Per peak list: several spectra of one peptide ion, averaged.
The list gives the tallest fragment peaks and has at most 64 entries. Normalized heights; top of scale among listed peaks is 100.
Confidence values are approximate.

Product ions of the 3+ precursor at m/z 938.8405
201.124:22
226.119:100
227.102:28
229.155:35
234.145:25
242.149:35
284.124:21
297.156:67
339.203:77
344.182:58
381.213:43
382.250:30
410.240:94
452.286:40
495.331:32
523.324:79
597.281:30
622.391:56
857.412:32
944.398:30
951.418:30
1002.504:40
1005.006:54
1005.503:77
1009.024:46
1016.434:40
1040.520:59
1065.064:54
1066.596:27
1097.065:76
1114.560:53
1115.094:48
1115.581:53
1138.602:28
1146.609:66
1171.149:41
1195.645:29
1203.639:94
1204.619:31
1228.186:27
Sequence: APQILVLAPTRELAVQVAEAM(ox)TDFSK
Match confidence: highly likely
PTMs: oxidation on M21 | Elemental formula: C125H208N32O39S | Theoretical neutral mass: 2813.4997 Da | Explained intensity: 52% | From protein: ATP-dependent RNA helicase DeaD (deaD, P0A9P6) | Stretches of unproven order: A1-Q3, P9-A18, E19-M21, T22-D23, S25-K26
Fragment annotation: 410.240 is b4; 523.324 is b5; 1005.503 is y18 2+ 13C; 339.203 is PQI internal; 1097.065 is y20 2+; 297.156 is b3; 1146.609 is y21 2+; 1040.520 is y19 2+; 622.391 is b6; 1065.064 is y20-CH4SO 2+; 1005.006 is y18 2+; 381.213 is y3; 452.286 is PQIL internal; 495.331 is a5; 382.250 is a4; 597.281 is y5; 944.398 is y8; 234.145 is y2

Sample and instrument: Sample source (organism): Escherichia coli. The spectra were recorded with HCD fragmentation.